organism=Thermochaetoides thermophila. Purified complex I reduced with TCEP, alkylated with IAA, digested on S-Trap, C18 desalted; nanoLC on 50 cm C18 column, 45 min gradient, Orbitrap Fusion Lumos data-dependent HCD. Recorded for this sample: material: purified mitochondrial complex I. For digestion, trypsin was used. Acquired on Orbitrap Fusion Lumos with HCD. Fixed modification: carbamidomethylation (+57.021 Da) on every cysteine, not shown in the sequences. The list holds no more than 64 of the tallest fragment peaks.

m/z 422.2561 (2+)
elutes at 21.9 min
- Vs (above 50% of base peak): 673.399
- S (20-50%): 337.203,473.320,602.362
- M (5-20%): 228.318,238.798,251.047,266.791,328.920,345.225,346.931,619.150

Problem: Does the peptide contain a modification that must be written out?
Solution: No modification to report.

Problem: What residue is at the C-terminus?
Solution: Residue: arginine (R).

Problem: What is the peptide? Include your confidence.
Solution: GIAEKVAR
ID confidence: near certain
Could also be: none in contention

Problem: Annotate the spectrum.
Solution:
673.399 → y6
602.362 → y5
337.203 → y6^2
473.320 → y4
345.225 → y3

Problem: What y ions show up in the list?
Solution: y3, y4, y5 and y6.

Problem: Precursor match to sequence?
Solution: Against the calculated m/z of 422.2560, the error is +0.3 ppm.

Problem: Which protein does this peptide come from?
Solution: NADH dehydrogenase (Ubiquinone)-like protein (CTHT_0048740, G0SB35, Chaetomium thermophilum), residues 173 to 180.